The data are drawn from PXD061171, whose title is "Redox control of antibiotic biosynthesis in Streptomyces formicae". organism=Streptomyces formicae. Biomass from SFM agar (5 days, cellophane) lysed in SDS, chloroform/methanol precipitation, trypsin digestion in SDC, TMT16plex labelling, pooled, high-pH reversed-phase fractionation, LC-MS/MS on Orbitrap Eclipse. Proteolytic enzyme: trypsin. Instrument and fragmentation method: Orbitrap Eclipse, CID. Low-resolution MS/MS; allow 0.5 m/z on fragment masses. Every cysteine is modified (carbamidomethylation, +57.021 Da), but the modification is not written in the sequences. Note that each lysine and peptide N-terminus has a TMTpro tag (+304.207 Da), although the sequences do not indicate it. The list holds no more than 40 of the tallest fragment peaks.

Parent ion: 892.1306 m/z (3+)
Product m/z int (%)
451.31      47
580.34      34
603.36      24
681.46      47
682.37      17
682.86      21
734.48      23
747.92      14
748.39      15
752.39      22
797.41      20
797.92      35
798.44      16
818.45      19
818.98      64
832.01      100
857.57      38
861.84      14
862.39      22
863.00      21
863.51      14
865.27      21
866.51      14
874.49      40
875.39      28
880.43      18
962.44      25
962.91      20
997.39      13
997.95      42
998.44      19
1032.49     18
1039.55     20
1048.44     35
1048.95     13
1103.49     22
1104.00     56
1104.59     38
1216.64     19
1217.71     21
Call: VLEDGDVAIM[Oxidation]MVEAEATEK
Match probability: 70%
Next best: VLEDGDVAIMM[Oxidation]VEAEATEK - 20%
Source protein: Polyribonucleotide nucleotidyltransferase (pnp, A0ABY3WHJ1) | Position in protein: 190-208 | Protein's organism: Streptomyces formicae
Annotated peaks under the best match: 451.31 (y1), 580.34 (y2), 681.46 (y3), 734.48 (y4-H2O), 747.92 (b11^2), 752.39 (y4), 797.41 (b12^2), 818.45 (b5), 861.84 (b13^2), 962.44 (b15^2), 997.95 (b16^2), 1032.49 (b7), 1048.44 (b17^2), 1103.49 (b8), 1216.64 (b9)